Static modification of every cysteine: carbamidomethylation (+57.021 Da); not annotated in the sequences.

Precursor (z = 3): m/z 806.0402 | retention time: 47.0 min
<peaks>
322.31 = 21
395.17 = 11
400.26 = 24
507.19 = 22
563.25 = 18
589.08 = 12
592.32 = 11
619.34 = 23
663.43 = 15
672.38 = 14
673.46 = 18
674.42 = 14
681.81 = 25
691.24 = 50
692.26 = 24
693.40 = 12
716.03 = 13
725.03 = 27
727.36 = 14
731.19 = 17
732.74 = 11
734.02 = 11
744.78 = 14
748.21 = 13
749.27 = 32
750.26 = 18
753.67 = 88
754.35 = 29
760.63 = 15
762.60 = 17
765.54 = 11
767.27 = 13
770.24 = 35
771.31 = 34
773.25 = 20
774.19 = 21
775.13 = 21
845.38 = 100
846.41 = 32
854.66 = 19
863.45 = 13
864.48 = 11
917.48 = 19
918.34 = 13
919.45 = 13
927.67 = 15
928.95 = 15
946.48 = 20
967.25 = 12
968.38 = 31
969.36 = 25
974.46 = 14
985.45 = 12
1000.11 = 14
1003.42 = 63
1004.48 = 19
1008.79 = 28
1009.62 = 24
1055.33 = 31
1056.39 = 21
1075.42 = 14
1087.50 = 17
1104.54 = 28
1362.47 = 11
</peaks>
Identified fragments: 400.26 y(3), 563.25 y(4), 968.38 y(7), 1055.33 y(8), 592.32 y(9)^2+, 507.19 b(5), 917.48 b(9), 974.46 b(10), 1075.42 b(11), 725.03 b(15)^2+, 927.67 b(18)^2+, 1008.79 b(19)^2+, 770.24 b(8)-18, 672.38 b(14)-18^2+, 1000.11 b(19)-18^2+, 691.24 y(5) or b(7), 863.45 y(15)^2+ or b(17)^2+, 946.48 y(17)-18^2+ or a(10), 918.34 b(9) isotope, 1056.39 y(8) isotope
Possible peptides:
1. R(+10.01)PGGEPSPEGTTGQSYNQYSQR(+10.01), very strong, 99%
Modified residues: a heavy SILAC label on R1 and a heavy SILAC label on R22
Elemental formula: C87[13C]12H150N24[15N]8O38
Precursor error: +1.4 ppm
Matched intensity: 31%
From protein: Fibronectin (FN1, P02751)
Protein's organism: Homo sapiens

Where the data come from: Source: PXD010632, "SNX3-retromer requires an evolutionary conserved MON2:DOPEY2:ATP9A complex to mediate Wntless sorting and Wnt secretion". Material from Homo sapiens was analysed. Enzymatic digestion was performed using trypsin. MS2 spectra: CID, acquired on LTQ Orbitrap Velos. Fragment m/z values are accurate only to about 0.5.